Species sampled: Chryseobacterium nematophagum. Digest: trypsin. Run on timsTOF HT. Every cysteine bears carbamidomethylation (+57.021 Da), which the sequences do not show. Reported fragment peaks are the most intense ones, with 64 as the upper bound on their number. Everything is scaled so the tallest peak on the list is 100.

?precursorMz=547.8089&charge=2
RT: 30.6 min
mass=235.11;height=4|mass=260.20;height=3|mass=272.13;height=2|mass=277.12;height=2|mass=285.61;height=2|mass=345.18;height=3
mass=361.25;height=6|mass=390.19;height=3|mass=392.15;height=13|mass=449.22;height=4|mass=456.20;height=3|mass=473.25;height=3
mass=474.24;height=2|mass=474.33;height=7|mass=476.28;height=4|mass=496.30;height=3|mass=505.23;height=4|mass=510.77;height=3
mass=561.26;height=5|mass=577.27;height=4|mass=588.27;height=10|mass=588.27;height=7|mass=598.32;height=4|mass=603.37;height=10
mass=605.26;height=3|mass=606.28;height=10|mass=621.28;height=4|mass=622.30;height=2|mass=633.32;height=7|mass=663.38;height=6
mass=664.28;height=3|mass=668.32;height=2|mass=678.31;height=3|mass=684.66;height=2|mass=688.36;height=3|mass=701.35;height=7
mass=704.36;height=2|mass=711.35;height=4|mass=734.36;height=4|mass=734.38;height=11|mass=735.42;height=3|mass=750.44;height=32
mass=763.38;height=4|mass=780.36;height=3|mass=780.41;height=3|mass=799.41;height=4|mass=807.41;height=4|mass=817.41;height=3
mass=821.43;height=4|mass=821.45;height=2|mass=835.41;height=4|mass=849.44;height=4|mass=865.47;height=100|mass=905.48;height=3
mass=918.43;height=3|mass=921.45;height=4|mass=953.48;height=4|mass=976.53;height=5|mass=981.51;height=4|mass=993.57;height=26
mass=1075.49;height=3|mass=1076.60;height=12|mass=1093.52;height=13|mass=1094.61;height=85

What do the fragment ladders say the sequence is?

The precursor, m/z 547.8089 with charge state 2+, has neutral mass 1093.603 Da.

y ions read from the C-terminal end; the starting point is water plus a proton (19.018):
y2 260.20: +241.18 = a mass that would fit K + L/I
y3 361.25: +101.05 = T
y4 474.33: +113.08 = L/I
y5 603.37: +129.04 = E
y6 750.44: +147.07 = F
y7 865.47: +115.03 = D
y8 993.57: +128.10 = K
The gap from the last y ion to the whole peptide (MH+) is 101.04, which corresponds to T

b series, read from the N-terminus, beginning at a proton (1.007):
b? 345.18: +344.17 = unidentified residues
b? 621.28: +276.10 = a mass that would fit E + F
b? 734.38: +113.10 = L/I
b? 835.41: +101.03 = T
Delta (MH+ - H2O - last b): 241.19 = a mass that would fit K + L/I

Putting the steps together: TKDFELT<gap 241.18>. This is not a full sequence. L is written for L/I.

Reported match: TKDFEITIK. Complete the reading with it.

IK accounts for the 241.18 gap (calc. 241.179).
Its calculated mass is 1093.602 Da, and the precursor gives 1093.603.

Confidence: 0.99
Identified fragments:
* 260.20 = y2+ +IK
* 361.25 = y3+ +T
* 474.33 = y4+ +I
* 603.37 = y5+ +E
* 750.44 = y6+ +F
* 865.47 = y7+ +D
* 993.57 = y8+ +K
* 345.18 = b3+ +TKD
* 621.28 = b5+ +FE
* 734.38 = b6+ +I
* 835.41 = b7+ +T
* 976.53 = y8-NH3+
* 474.24 = b4-H2O+
* 817.41 = b7-H2O+
* 1094.61 = prec+
* 277.12 = internal FE
* 392.15 = internal DFE
* 505.23 = internal DFEI